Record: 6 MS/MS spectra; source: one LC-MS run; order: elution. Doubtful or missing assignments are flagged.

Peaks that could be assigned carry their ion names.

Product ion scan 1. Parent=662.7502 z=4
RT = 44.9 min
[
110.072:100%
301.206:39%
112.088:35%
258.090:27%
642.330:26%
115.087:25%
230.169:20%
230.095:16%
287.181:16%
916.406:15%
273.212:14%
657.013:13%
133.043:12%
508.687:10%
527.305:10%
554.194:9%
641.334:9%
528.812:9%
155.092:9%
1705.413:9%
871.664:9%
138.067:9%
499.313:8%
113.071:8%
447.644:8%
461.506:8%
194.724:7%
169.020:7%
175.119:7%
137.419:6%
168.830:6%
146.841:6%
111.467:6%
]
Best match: unknown

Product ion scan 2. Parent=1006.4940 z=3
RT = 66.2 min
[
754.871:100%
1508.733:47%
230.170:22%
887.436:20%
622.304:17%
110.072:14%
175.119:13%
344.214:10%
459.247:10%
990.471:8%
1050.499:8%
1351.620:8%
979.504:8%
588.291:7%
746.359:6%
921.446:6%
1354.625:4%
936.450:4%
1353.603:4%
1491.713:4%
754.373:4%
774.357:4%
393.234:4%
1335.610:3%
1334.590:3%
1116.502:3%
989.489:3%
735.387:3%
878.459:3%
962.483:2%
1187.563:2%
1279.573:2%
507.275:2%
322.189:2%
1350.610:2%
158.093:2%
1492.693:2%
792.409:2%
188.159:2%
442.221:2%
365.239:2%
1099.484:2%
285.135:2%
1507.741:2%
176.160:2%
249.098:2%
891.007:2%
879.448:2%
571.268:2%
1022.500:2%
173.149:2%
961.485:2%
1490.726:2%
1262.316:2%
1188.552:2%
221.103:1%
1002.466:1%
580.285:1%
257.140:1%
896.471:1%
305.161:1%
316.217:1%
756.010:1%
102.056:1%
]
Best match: none found

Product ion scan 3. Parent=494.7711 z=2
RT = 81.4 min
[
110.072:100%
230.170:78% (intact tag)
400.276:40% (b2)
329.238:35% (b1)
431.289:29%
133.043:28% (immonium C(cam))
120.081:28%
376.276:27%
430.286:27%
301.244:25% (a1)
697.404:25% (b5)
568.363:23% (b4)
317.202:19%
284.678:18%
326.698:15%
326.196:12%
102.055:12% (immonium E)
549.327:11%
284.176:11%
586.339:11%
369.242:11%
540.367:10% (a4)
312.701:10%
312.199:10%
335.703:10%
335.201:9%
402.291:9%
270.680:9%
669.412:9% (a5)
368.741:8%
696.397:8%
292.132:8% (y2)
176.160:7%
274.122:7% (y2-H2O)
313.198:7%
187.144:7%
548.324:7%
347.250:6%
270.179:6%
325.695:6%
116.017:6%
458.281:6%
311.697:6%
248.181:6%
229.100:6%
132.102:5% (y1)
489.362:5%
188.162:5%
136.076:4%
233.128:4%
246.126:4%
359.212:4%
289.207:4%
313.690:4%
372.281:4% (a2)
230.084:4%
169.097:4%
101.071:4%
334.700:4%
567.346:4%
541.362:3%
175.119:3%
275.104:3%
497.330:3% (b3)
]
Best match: (tmt)-VAPAEC(cam)L (80%)

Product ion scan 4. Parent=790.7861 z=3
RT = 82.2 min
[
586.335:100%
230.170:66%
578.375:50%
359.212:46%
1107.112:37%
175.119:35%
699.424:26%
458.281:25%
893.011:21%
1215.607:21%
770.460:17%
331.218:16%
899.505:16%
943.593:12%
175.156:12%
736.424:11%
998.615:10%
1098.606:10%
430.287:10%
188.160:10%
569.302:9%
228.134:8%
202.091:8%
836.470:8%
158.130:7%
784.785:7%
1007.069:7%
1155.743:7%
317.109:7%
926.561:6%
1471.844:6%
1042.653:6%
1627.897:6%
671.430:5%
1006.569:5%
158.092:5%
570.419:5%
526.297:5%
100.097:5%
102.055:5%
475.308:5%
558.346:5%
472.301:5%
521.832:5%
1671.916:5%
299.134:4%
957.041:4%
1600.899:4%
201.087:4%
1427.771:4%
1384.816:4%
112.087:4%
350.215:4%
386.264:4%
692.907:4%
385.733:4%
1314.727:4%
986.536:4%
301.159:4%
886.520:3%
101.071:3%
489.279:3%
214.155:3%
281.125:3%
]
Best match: no confident match

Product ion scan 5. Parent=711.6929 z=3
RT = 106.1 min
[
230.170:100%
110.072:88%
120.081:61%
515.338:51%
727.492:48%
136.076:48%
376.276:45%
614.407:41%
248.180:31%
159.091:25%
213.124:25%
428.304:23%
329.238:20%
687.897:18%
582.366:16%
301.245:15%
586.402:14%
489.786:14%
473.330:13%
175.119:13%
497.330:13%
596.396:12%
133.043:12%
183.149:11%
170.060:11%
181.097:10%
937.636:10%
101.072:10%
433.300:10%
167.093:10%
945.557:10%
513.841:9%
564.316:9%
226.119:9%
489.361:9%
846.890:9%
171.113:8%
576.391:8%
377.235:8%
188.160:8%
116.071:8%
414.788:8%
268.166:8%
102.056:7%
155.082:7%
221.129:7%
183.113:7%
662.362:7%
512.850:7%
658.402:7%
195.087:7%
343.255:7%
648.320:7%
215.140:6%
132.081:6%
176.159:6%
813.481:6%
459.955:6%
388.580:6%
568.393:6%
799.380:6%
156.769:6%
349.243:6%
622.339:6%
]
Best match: no confident match

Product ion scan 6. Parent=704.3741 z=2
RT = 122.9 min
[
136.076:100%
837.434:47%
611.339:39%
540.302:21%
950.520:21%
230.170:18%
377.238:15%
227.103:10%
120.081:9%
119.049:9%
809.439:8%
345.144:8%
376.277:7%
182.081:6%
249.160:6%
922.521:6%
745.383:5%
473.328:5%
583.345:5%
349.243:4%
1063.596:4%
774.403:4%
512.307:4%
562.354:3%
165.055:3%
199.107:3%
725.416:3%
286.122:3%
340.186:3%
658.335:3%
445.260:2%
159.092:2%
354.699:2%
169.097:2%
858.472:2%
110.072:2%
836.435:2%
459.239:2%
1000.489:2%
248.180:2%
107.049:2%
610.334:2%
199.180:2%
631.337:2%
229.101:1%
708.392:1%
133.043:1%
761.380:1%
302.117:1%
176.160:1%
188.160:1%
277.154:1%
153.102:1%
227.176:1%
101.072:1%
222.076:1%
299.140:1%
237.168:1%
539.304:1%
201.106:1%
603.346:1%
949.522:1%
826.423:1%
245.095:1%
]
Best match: no confident match

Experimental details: The sample under study is from Canis lupus familiaris. Lithium-heparin plasma; BCA, reduction (DTT), alkylation (IAA), acetone precipitation, trypsin digestion; TMT sixplex labelling with pooled internal standard at 126; nanoLC C18 50 cm, 120 min gradient; Q Exactive Plus DDA Top8 positive mode, HCD. Experimental condition: material: blood plasma. Proteolysis was carried out with trypsin. The spectra were recorded on Q Exactive Plus.